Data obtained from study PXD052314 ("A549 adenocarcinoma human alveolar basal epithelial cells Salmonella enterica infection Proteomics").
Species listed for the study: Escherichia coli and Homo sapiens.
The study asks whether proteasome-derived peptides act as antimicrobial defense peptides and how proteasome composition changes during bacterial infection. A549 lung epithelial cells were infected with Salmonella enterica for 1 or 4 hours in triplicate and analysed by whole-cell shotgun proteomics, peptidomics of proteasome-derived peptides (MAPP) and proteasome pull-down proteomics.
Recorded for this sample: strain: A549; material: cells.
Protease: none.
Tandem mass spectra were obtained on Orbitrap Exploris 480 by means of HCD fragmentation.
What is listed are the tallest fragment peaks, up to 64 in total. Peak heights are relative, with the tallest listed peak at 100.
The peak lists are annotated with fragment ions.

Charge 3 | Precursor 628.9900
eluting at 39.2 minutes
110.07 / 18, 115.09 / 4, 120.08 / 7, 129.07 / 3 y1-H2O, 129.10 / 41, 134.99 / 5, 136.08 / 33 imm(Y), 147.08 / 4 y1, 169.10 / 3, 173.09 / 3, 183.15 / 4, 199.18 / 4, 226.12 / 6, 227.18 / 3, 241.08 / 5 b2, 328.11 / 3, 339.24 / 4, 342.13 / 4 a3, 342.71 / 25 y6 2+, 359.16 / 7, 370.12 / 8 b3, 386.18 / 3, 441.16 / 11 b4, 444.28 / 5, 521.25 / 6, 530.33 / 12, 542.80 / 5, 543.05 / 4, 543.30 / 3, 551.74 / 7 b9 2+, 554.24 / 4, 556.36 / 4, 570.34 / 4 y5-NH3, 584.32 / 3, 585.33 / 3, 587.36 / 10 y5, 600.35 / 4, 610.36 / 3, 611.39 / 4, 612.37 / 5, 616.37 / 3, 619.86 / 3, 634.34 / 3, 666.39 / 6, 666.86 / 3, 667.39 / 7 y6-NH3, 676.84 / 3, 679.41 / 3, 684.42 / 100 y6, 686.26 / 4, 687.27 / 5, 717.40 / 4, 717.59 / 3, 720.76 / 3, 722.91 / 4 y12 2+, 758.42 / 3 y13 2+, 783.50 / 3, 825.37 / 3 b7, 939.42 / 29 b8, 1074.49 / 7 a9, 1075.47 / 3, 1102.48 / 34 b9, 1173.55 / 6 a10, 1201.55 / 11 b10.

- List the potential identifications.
  [Gln->pyro-Glu]-QEEAIDRNYVPGKVRQ, 99%

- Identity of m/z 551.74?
  The peak at m/z 551.74 comes from b9 2+, that is, the first 9 residues (QEEAIDRNY), charge 2+.

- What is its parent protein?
  Sorting nexin-12 (SNX12, Q9UMY4, Homo sapiens), residues 147 to 162.

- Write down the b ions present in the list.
  b2, b3, b4, b7, b8, b9 and b10.

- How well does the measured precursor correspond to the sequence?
  Referenced to the computed m/z of 628.9903, the error is -0.4 ppm.